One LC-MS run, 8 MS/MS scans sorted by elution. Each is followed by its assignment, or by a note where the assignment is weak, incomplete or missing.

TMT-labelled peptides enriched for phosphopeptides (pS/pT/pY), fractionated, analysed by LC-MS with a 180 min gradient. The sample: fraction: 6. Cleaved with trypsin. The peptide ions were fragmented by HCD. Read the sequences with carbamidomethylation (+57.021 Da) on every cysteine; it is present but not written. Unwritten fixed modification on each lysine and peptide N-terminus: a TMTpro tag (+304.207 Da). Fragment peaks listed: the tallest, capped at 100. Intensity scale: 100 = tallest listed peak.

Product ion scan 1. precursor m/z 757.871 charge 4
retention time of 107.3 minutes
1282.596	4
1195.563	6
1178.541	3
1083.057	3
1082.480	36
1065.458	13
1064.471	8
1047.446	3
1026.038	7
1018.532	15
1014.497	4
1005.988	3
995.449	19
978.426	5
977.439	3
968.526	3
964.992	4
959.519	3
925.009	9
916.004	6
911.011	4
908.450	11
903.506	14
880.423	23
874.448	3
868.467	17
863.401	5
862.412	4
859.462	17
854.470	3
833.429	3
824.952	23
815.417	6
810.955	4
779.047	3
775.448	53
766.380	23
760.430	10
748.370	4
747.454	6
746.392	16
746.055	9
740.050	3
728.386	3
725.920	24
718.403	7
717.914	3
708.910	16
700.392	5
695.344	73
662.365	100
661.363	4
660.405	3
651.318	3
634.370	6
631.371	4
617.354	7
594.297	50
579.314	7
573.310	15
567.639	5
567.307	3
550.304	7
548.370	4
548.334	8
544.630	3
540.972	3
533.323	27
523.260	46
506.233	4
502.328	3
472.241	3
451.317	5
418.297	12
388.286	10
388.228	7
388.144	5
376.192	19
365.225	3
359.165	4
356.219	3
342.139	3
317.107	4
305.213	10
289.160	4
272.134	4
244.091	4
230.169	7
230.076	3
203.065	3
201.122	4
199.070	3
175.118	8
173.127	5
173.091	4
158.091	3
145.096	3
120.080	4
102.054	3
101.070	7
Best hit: LDELQDKS(+79.97)ESLSDNATAFSNR [firm]
Residues whose order the peaks leave open: S8-E9
Fragment assignments:
| m/z | ion |
|---|---|
| 662.365 | b3+ |
| 695.344 | y6+ |
| 775.448 | b4+ |
| 594.297 | y5+ |
| 523.260 | y4+ |
| 1082.480 | y10+ |
| 533.323 | b2+ |
| 725.920 | b7++ |
| 766.380 | y7+ |
| 880.423 | y8+ |
| 824.952 | b9-H3PO4++ |
| 376.192 | y3+ |
| 995.449 | y9+ |
| 868.467 | b10-H3PO4++ |
| 1018.532 | b6+ |
| 903.506 | b5+ |
| 1065.458 | y10-NH3+ |
| 418.297 | b1+ |
| 908.450 | b10-H2O++ |
| 760.430 | b8-H3PO4++ |
| 305.213 | tag ion |
| 925.009 | b11-H3PO4++ |
| 175.118 | y1+ |
| 548.334 | int(DK) |
| 1064.471 | y10-H2O+ |
| 101.070 | imm. Q |
| 1026.038 | b13-H3PO4++ |
| 1195.563 | y11+ |
| 747.454 | a4+ |
| 634.370 | a3+ |
| 978.426 | y9-NH3+ |
| 173.127 | int(SL-CO) |
| 388.144 | int(SDNA) |
| 863.401 | y8-NH3+ |
| 244.091 | int(QD) |
| 359.165 | y3-NH3+ |
| 1282.596 | y12+ |
| 289.160 | y2+ |
| 1014.497 | y16-H3PO4++ |
| 120.080 | imm. F |
| 201.122 | int(SL) |
| 317.107 | int(SDN) |
| 272.134 | y2-NH3+ |
| 862.412 | y8-H2O+ |
| 748.370 | y7-H2O+ |
| 506.233 | y4-NH3+ |
| 964.992 | b11-H2O++ |
| 173.091 | int(AT) |
| 230.076 | int(DN) |
| 145.096 | int(AT-CO) |
| 158.091 | y1-NH3+ |
| 203.065 | int(SD) |
| 1178.541 | y11-NH3+ |
| 968.526 | b12-H3PO4++ |
| 1083.057 | b14-H3PO4++ |
| 977.439 | y9-H2O+ |
| 102.054 | imm. E |

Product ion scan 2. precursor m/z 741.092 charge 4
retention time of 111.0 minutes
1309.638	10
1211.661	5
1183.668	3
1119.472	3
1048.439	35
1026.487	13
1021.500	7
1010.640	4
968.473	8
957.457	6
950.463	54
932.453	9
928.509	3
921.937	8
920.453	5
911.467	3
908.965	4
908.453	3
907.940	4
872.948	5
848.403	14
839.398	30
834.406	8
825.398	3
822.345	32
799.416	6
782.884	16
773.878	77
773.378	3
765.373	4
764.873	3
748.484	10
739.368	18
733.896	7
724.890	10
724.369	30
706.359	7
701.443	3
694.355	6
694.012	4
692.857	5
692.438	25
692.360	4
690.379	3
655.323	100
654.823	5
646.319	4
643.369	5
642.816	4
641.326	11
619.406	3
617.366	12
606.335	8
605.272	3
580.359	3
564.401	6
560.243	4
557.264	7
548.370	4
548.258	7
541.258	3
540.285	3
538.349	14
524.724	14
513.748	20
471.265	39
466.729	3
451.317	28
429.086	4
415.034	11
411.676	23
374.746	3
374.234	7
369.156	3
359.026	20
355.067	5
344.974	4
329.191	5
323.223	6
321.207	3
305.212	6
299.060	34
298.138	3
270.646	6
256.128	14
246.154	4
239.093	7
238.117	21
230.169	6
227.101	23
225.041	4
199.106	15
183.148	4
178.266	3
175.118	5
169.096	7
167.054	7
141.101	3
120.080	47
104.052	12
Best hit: SRS(+79.97)PVDSPVPASMFAPEPSS(+79.97)PGAAR [fair]; S(+79.97)RSPVDSPVPASMFAPEPSS(+79.97)PGAAR [speculative]
Fragment assignments for the first candidate:
| m/z | ion |
|---|---|
| 655.323 | b9++ |
| 773.878 | b12-H2O++ |
| 950.463 | y10-H3PO4+ |
| 120.080 | imm. F |
| 471.265 | y5+ |
| 1048.439 | y10+ |
| 822.345 | y8+ |
| 724.369 | y8-H3PO4+ |
| 839.398 | b13-H2O++ |
| 227.101 | int(PE) |
| 411.676 | y8++ |
| 238.117 | int(PAS-H2O) |
| 513.748 | b6++ |
| 739.368 | b11++ |
| 782.884 | b12++ |
| 199.106 | int(PE-CO) |
| 524.724 | y10++ |
| 256.128 | int(PAS) |
| 848.403 | b13++ |
| 1026.487 | b6+ |
| 104.052 | imm. M |
| 617.366 | b3-H3PO4+ |
| 1309.638 | b9+ |
| 921.937 | b14++ |
| 606.335 | b9-H3PO4++ |
| 548.258 | b7-H2O++ |
| 733.896 | b12-H3PO4++ |
| 557.264 | b7++ |
| 169.096 | int(PA) |
| 1021.500 | y11-H3PO4+ |
| 305.212 | tag ion |
| 799.416 | b13-H3PO4++ |
| 957.457 | b15++ |
| 270.646 | y6-H3PO4++ |
| 175.118 | y1+ |
| 1211.661 | b9-H3PO4+ |
| 872.948 | b14-H3PO4++ |
| 646.319 | b9-H2O++ |
| 560.243 | y11++ |
| 246.154 | y2+ |
| 1119.472 | y11+ |
| 141.101 | int(PA-CO) |
| 911.467 | b5+ |
| 540.285 | y6-H3PO4+ |
| 605.272 | int(PASMFA) |
| 690.379 | b11-H3PO4++ |
| 298.138 | int(APE) |
| 928.509 | b6-H3PO4+ |

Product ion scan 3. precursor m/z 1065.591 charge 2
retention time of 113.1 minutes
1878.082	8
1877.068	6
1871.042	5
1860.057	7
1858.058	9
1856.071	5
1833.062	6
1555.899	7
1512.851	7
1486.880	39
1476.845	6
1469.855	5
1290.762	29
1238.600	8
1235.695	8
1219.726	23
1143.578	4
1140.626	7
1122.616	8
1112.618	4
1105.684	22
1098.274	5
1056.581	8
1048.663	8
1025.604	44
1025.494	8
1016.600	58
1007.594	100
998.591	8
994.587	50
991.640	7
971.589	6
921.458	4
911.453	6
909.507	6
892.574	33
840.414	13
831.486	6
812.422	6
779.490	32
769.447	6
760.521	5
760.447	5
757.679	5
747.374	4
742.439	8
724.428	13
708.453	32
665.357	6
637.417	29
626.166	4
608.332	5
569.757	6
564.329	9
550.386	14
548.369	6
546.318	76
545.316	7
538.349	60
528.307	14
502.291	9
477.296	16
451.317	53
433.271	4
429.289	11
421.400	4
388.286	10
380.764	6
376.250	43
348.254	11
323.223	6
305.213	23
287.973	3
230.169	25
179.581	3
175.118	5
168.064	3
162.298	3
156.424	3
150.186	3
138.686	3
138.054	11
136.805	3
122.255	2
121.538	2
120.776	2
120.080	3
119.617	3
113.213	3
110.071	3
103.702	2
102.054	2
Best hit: ATS(+79.97)PVANGGVLAAVSK [firm]
Residues whose order the peaks leave open: P4-V5
Fragment assignments:
| m/z | ion |
|---|---|
| 546.318 | b3-H3PO4+ |
| 538.349 | y2+ |
| 1016.600 | p-H3PO4++ |
| 451.317 | y1+ |
| 376.250 | b1+ |
| 1486.880 | y13+ |
| 892.574 | y6+ |
| 708.453 | y4+ |
| 779.490 | y5+ |
| 637.417 | y3+ |
| 1290.762 | y11+ |
| 1219.726 | y10+ |
| 305.213 | tag ion |
| 1105.684 | y9+ |
| 477.296 | b2+ |
| 840.414 | b5+ |
| 348.254 | a1+ |
| 1025.494 | b7+ |
| 1056.581 | p-H2O++ |
| 1048.663 | y8+ |
| 1238.600 | b10+ |
| 742.439 | b5-H3PO4+ |
| 1140.626 | b10-H3PO4+ |
| 991.640 | y7+ |
| 1555.899 | y14-H3PO4+ |
| 812.422 | a5+ |
| 911.453 | b6+ |
| 1469.855 | y13-NH3+ |

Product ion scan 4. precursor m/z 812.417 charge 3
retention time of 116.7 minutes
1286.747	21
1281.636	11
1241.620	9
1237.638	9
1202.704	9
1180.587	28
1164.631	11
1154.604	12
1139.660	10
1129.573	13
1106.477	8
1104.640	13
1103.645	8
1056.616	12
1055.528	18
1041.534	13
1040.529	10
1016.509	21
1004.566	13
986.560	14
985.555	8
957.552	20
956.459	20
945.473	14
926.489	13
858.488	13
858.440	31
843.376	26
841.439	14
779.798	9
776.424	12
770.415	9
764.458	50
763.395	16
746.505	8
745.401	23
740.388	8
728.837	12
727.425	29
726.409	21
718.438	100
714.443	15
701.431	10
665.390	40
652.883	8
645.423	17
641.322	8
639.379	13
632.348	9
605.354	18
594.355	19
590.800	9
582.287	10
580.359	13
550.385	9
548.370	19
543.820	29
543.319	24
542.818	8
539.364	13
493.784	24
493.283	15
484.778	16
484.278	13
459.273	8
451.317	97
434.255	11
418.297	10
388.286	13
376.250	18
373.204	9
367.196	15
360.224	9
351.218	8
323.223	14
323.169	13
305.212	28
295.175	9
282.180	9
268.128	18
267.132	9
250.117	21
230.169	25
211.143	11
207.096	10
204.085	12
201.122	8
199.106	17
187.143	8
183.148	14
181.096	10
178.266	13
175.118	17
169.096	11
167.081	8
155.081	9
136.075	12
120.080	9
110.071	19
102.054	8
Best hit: LS(+79.97)EEIVVTPNQDSGMK [good]
Residues whose order the peaks leave open: S2-E4, P9-Q11, G14-M15
Fragment assignments:
| m/z | ion |
|---|---|
| 451.317 | y1+ |
| 305.212 | tag ion |
| 1180.587 | y8+ |
| 843.376 | b4+ |
| 745.401 | b4-H3PO4+ |
| 726.409 | y4+ |
| 957.552 | b6-H3PO4+ |
| 956.459 | b5+ |
| 1055.528 | b6+ |
| 841.439 | y5+ |
| 639.379 | y3+ |
| 858.488 | b5-H3PO4+ |
| 1154.604 | b7+ |
| 1056.616 | b7-H3PO4+ |
| 1281.636 | y9+ |
| 418.297 | b1+ |
| 582.287 | y8-NH3++ |
| 1237.638 | b8-H2O+ |
| 590.800 | y8++ |
| 740.388 | y11++ |
| 641.322 | y9++ |
| 102.054 | imm. E |

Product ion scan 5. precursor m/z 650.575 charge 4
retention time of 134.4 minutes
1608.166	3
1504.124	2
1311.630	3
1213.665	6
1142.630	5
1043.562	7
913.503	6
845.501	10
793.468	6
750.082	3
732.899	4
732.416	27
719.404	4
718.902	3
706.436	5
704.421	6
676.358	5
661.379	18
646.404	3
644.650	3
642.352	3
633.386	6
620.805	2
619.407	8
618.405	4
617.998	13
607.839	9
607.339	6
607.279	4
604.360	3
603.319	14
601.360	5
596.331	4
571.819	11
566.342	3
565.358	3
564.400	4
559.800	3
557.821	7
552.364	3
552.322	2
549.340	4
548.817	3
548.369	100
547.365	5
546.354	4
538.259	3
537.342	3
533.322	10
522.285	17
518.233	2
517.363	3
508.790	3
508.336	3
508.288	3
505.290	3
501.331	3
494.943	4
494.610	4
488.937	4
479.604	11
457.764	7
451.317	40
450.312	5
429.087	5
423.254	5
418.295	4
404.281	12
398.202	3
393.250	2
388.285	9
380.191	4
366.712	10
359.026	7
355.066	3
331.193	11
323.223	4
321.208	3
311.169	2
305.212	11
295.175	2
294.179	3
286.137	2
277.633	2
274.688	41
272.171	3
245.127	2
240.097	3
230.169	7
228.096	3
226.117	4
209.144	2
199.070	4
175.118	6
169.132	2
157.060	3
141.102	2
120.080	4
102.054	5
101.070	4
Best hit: VEQALS(+79.97)EVASS(+79.97)LQSSAPK [fair]; VEQALS(+79.97)EVAS(+79.97)SLQSSAPK [speculative]
Fragment assignments for the first candidate:
| m/z | ion |
|---|---|
| 548.369 | y2+ |
| 274.688 | y2++ |
| 451.317 | y1+ |
| 732.416 | b4+ |
| 661.379 | b3+ |
| 404.281 | b1+ |
| 305.212 | tag ion |
| 845.501 | b5+ |
| 533.322 | b2+ |
| 619.407 | y3+ |
| 1043.562 | b7-H3PO4+ |
| 1213.665 | b9-H3PO4+ |
| 704.421 | a4+ |
| 793.468 | y5+ |
| 633.386 | a3+ |
| 1142.630 | b8-H3PO4+ |
| 706.436 | y4+ |
| 102.054 | imm. E |
| 101.070 | imm. Q |
| 552.322 | y8-H3PO4++ |

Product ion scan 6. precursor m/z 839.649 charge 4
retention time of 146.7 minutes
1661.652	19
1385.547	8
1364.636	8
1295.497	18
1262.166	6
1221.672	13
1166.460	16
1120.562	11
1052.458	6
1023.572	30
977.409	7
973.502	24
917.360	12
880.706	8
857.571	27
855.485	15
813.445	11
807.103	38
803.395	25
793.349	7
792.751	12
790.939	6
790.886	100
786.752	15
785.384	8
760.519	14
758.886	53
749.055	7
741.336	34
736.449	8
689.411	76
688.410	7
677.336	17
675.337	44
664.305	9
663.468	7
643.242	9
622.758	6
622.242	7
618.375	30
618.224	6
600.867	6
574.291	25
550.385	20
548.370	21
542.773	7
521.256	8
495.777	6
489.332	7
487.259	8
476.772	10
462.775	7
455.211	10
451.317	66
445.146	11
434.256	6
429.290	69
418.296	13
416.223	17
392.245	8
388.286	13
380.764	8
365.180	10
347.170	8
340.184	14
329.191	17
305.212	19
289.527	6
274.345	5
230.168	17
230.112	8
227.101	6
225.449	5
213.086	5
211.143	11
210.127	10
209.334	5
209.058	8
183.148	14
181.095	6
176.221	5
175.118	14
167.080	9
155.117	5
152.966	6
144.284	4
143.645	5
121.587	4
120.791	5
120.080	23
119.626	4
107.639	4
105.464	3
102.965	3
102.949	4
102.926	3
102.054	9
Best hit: LAEAPS(+79.97)PAPTPS(+79.97)PTPLEDFGLQTSASPGR [fair]; LAEAPS(+79.97)PAPTPSPT(+79.97)PLEDFGLQTSASPGR [speculative]
Fragment assignments for the first candidate:
| m/z | ion |
|---|---|
| 689.411 | b4+ |
| 675.337 | y7+ |
| 618.375 | b3+ |
| 1023.572 | b8-H3PO4+ |
| 574.291 | y6+ |
| 803.395 | y8+ |
| 973.502 | y10+ |
| 120.080 | imm. F |
| 305.212 | tag ion |
| 416.223 | y4+ |
| 329.191 | y3+ |
| 855.485 | b6-H3PO4+ |
| 175.118 | y1+ |
| 340.184 | int(PLE) |
| 1221.672 | b10-H3PO4+ |
| 418.296 | b1+ |
| 1120.562 | y11+ |
| 455.211 | int(PLED) |
| 102.054 | imm. E |
| 1364.636 | y13+ |
| 487.259 | y5+ |
| 785.384 | y8-H2O+ |
| 489.332 | b2+ |

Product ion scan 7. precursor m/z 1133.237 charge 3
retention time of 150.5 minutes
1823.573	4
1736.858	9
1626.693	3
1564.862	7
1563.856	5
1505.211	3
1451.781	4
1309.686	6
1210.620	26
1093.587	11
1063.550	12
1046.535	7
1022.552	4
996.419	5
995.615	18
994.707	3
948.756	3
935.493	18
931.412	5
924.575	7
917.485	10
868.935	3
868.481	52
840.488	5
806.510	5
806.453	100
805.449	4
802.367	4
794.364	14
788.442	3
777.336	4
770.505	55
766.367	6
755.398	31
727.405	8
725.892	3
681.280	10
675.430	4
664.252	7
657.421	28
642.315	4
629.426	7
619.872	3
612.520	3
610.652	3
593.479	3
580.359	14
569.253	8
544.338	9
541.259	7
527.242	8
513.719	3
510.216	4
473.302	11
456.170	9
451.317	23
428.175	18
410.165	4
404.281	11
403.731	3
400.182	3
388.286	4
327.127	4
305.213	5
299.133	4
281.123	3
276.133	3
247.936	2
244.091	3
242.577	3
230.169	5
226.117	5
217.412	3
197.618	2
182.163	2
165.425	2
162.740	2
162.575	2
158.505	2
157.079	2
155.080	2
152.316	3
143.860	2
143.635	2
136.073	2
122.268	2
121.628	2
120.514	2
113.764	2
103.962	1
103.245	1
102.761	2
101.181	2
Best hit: VS(+79.97)AILPGAPDNELPSNEVFQEPEEK [firm]
Residues whose order the peaks leave open: S2-A3, P6-G7, P9-L13, P14-E17, P22-E23
Fragment assignments:
| m/z | ion |
|---|---|
| 806.453 | y4+ |
| 770.505 | b5-H3PO4+ |
| 868.481 | b5+ |
| 755.398 | b4+ |
| 657.421 | b4-H3PO4+ |
| 1210.620 | y7+ |
| 451.317 | y1+ |
| 935.493 | y5+ |
| 428.175 | int(PSNE) |
| 995.615 | b8-H3PO4+ |
| 580.359 | y2+ |
| 1063.550 | y6+ |
| 404.281 | b1+ |
| 473.302 | b2-H3PO4+ |
| 1093.587 | b8+ |
| 917.485 | y5-H2O+ |
| 1736.858 | y12+ |
| 456.170 | int(PDNE) |
| 544.338 | b3-H3PO4+ |
| 527.242 | int(PSNEV) |
| 569.253 | int(PDNEL) |
| 727.405 | a4+ |
| 1564.862 | b13-H3PO4+ 13C |
| 924.575 | b7-H3PO4+ |
| 1046.535 | y6-NH3+ |
| 1309.686 | y8+ |
| 840.488 | a5+ |
| 226.117 | int(PGA) |
| 305.213 | tag ion |
| 1563.856 | b13-H3PO4+ |
| 327.127 | int(PDN) |
| 299.133 | int(PSN) |
| 1022.552 | b7+ |
| 642.315 | b3+ |
| 868.935 | y12++ |
| 403.731 | y4++ |
| 244.091 | int(NE) |
| 788.442 | y4-H2O+ |
| 281.123 | int(PSN-H2O) |
| 276.133 | int(FQ) |
| 155.080 | int(PG) |

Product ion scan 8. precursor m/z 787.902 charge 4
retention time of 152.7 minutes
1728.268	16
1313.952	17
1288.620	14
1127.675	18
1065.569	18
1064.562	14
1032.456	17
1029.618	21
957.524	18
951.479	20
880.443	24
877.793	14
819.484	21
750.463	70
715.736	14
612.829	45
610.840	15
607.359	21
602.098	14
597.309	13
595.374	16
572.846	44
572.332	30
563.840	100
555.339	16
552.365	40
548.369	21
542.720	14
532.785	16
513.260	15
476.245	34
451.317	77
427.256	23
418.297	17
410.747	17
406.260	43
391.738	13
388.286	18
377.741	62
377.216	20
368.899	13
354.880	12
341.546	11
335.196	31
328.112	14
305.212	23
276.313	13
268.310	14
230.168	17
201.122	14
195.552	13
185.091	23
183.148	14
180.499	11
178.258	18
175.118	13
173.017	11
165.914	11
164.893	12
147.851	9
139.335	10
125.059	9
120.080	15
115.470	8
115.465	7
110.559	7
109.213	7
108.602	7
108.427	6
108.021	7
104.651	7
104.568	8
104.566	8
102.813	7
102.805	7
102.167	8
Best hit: TPS(+79.97)PLALEDTVELSSPPLS(+79.97)PTTK [firm]
Residues whose order the peaks leave open: P2-L5, E8-S15, P16-S19, P20-T21
Fragment assignments:
| m/z | ion |
|---|---|
| 563.840 | y8-H3PO4++ |
| 451.317 | y1+ |
| 750.463 | y4+ |
| 612.829 | y8++ |
| 406.260 | b1+ |
| 552.365 | y2+ |
| 572.332 | b3-H3PO4+ |
| 880.443 | b5+ |
| 305.212 | tag ion |
| 1029.618 | y7-H3PO4+ |
| 819.484 | y5-H3PO4+ |
| 607.359 | y9-H3PO4++ |
| 951.479 | b6+ |
| 1065.569 | b7+ 13C |
| 1064.562 | b7+ |